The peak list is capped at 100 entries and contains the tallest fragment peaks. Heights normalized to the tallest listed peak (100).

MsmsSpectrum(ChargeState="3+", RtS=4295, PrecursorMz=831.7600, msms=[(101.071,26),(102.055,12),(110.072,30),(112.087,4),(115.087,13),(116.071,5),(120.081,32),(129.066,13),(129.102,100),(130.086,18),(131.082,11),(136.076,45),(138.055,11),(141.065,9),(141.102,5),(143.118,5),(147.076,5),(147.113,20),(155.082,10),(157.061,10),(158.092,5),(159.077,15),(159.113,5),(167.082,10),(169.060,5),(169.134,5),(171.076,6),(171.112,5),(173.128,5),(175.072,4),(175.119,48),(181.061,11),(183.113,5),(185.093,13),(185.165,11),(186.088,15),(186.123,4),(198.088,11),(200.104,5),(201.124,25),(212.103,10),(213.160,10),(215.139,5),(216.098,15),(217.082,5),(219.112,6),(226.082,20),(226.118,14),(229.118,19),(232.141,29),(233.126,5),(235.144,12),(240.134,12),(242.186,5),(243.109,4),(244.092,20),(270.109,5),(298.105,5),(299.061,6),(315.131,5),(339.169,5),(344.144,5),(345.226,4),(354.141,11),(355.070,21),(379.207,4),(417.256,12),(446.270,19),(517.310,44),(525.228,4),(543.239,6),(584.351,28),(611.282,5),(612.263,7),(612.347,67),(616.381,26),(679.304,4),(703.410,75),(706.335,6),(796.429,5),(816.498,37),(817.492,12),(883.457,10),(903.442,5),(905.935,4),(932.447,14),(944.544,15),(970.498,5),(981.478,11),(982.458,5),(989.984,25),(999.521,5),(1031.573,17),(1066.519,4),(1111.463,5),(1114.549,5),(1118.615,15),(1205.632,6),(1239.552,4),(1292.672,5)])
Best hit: TRSGPLPSSSGSSSSSSQLSVATLGR
Match confidence: 99%
Modified residues: none
Formula: C100H173N33O41
Organism: Homo sapiens
Ions assigned: 101.071 imm Q, 112.087 imm R-NH3, 158.092 y1-NH3, 175.119 y1, 232.141 y2, 345.226 y3, 446.270 y4, 517.310 y5, 584.351 a6, 612.347 b6, 616.381 y6, 703.410 y7, 796.429 b8, 816.498 y8, 883.457 b9, 932.447 y20-H2O²⁺, 944.544 y9, 970.498 b10, 1031.573 y10, 1066.519 b23-NH3²⁺, 1114.549 b12, 1118.615 y11, 1205.632 y12, 1292.672 y13

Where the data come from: The analysed material came from Homo sapiens. Recorded for this sample: material: primary fibroblasts; treatment: untreated control; extract: cytoplasmic fraction; method: LC-MS/MS data-dependent, Q Exactive, label-free. Protease used: trypsin. Fragmentation = HCD.